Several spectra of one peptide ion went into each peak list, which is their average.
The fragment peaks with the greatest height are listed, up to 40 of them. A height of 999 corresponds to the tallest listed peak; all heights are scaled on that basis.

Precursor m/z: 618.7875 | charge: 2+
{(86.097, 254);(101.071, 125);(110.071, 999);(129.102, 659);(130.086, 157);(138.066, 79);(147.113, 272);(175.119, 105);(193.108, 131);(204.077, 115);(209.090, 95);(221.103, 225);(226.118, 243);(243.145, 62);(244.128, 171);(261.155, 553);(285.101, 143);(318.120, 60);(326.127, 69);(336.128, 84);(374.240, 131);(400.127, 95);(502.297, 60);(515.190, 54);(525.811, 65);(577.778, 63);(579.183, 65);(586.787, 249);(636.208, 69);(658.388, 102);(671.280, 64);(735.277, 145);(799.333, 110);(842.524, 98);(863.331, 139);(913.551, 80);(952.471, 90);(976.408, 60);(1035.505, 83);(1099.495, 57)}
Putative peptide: HM(+15.99)DY(+15.99)GVQINK
Probability: 0.99
Modifications: oxidation on M2 and oxidation on Y4 | Theoretical neutral mass: 1235.5605 Da | Cleavages seen: 9 of 9 | Source protein: Ribonucleoside-diphosphate reductase 1 subunit alpha (nrdA, P00452) | Position in protein: 332-341 | Protein's organism: Escherichia coli | Stretches of unproven order: none
Peaks accounted for:
{(86.097, 254) imm(L/I);(101.071, 125) imm(Q);(110.071, 999) imm(H);(129.102, 659) y1-H2O;(130.086, 157) y1-NH3;(138.066, 79) unknown;(147.113, 272) y1;(175.119, 105) unknown;(193.108, 131) unknown;(204.077, 115) unknown;(209.090, 95) unknown;(221.103, 225) b2-CH4SO;(226.118, 243) unknown;(243.145, 62) y2-H2O;(244.128, 171) y2-NH3;(261.155, 553) y2;(285.101, 143) b2;(318.120, 60) unknown;(326.127, 69) unknown;(336.128, 84) b3-CH4SO;(374.240, 131) y3;(400.127, 95) b3;(502.297, 60) y4;(515.190, 54) b4-CH4SO;(525.811, 65) unknown;(577.778, 63) unknown;(579.183, 65) b4;(586.787, 249) prec-CH4SO++;(636.208, 69) b5;(658.388, 102) y6;(671.280, 64) b6-CH4SO;(735.277, 145) b6;(799.333, 110) b7-CH4SO;(842.524, 98) unknown;(863.331, 139) b7;(913.551, 80) unknown;(952.471, 90) y8;(976.408, 60) b8;(1035.505, 83) y9-CH4SO;(1099.495, 57) y9}

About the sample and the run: Organism(s): Escherichia coli. Precursor fragmentation: HCD.